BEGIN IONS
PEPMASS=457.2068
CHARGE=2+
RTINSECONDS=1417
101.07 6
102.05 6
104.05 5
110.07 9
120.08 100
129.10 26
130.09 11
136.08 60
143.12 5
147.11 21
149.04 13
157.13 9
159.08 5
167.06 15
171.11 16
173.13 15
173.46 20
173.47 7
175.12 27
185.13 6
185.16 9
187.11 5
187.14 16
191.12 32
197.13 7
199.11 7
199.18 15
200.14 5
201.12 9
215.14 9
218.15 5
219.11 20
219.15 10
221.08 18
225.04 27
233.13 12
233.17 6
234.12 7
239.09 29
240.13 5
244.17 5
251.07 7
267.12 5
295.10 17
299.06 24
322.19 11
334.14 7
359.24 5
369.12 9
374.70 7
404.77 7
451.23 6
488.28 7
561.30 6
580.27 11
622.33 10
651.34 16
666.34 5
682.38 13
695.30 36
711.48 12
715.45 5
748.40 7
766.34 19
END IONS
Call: FADEFER
Match probability: 98%
PTMs: none
Formula: C41H56N10O14
Calculated mass: 912.3977 Da
Precursor error: +1.4 ppm
Explained intensity: 29%
Bond coverage: 5 of 6
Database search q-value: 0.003
Neutral mass: 912.399 Da
Order not fixed by the main ion series: F5-E6
Assigned peaks: Imm-E at 102.05; Imm-F at 120.08; y1 at 175.12; a2 at 191.12; b2 at 219.11; b3 at 334.14; y3 at 451.23; y4 at 580.27; y5 at 695.30; y6 at 766.34

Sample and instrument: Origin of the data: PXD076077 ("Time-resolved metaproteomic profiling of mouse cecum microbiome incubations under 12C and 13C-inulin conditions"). Digest: trypsin. Acquisition: HCD on Orbitrap Fusion.